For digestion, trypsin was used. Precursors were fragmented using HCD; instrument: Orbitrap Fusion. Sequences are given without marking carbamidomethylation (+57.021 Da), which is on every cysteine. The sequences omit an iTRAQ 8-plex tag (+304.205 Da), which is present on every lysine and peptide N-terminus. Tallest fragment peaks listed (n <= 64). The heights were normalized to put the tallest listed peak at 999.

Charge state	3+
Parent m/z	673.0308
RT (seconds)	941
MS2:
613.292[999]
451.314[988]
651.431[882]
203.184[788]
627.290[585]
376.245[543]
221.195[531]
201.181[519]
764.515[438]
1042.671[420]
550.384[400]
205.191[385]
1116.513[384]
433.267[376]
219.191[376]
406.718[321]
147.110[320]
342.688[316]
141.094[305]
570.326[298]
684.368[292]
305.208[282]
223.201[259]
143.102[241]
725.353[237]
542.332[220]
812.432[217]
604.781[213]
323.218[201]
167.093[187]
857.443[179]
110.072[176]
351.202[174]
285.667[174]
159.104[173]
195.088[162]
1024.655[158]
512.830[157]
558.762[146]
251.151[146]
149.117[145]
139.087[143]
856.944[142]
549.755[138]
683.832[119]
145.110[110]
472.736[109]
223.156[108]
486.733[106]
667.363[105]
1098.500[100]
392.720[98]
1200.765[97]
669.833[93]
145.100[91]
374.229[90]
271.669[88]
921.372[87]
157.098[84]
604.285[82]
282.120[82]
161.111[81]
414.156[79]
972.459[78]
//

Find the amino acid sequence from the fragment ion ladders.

The precursor sits at m/z 673.0308 with charge 3+, so the neutral mass is 2016.071 Da.

Series: y; read from: C-terminus; start: water plus a proton (19.018):
y1 451.314: +432.296 = K(+304.21)
y2 550.384: +99.070 = V
y3 651.431: +101.047 = T
y4 764.515: +113.084 = L/I
Final y -> MH+: 1252.56 = residues not identified by this step

b series (read from the N-terminus; start 1.007, a proton):
b1 376.245: +375.238 = A with the terminal +304.21
b2 433.267: +57.022 = G
b3 570.326: +137.059 = H
b4 684.368: +114.042 = N
b5 812.432: +128.064 = Q
b6 972.459: +160.027 = C(+57.02)
b8 1116.513: +144.054 = possibly G + S (order not shown)

From b 1116.513, y 764.515 and the neutral mass: 137.06 = H

These steps get as far as AGHNQC<144.054>HLTVK, leaving the gaps open. Read L as L or I.

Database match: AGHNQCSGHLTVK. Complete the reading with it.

SG accounts for the 144.054 gap (calc. 144.053).
Its calculated mass is 2016.078 Da, and the precursor gives 2016.071.

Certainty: very strong
Peak assignments: {"451.314": "y1", "550.384": "y2", "651.431": "y3", "764.515": "y4", "667.363": "y9(2+)", "376.245": "b1", "433.267": "b2", "570.326": "b3", "285.667": "b3(2+)", "684.368": "b4", "342.688": "b4(2+)", "812.432": "b5", "406.718": "b5(2+)", "972.459": "b6", "486.733": "b6(2+)", "1116.513": "b8", "558.762": "b8(2+)", "627.290": "b9(2+)", "683.832": "b10(2+)", "1098.500": "b8-18", "549.755": "b8-18(2+)", "725.353": "b11-18(2+)", "542.332": "a3", "167.093": "int. GH-28", "195.088": "int. GH", "223.156": "int. HL-28", "251.151": "int. HL", "282.120": "int. SGH", "110.072": "Imm-H"}